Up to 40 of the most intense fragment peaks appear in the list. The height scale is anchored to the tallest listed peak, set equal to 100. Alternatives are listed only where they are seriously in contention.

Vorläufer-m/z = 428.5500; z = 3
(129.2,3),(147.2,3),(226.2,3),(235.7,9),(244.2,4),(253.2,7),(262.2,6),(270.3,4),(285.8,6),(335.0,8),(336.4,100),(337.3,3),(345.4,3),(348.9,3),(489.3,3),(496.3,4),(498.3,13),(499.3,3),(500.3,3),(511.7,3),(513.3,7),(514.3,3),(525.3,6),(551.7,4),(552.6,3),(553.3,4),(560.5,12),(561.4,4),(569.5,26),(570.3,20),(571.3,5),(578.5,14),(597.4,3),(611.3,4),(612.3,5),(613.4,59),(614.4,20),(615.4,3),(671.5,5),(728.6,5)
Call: IREVDTGNHDK, probability 99%
Chemical formula: C52H86N18O20
Calculated monoisotopic mass: 1282.6266 Da
Share of listed intensity explained: 71%
Bond coverage: 7 of 10
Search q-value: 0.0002
Protein: Protein-export membrane protein SecF (secF, Q6MKZ3)
Protein's organism: Bdellovibrio bacteriovorus
Measured neutral mass: 1282.628 Da
Peak assignments:
147.2	y1
244.2	y2-H2O
253.2	b2-NH3
262.2	y2
270.3	b2
285.8	y5 2+
336.4	y6 2+
496.3	y4-NH3
498.3	b4
499.3	b4 isotope
513.3	y4
514.3	y4 isotope
553.3	y5-NH3
560.5	b10-H2O 2+
569.5	b10 2+
613.4	b5
614.4	b5 isotope
671.5	y6

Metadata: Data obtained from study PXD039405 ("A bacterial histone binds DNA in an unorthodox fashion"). The sample: organism: Bdellovibrio bacteriovorus; material: cells; extract: sucrose gradient top fraction (soluble cytosolic proteins); method: LTQ Orbitrap Velos, CID, 120 min stepped gradient. Proteins were cut into peptides with trypsin. Fragmentation mode: CID. Fragment masses are of low resolution, good to about 0.5 m/z.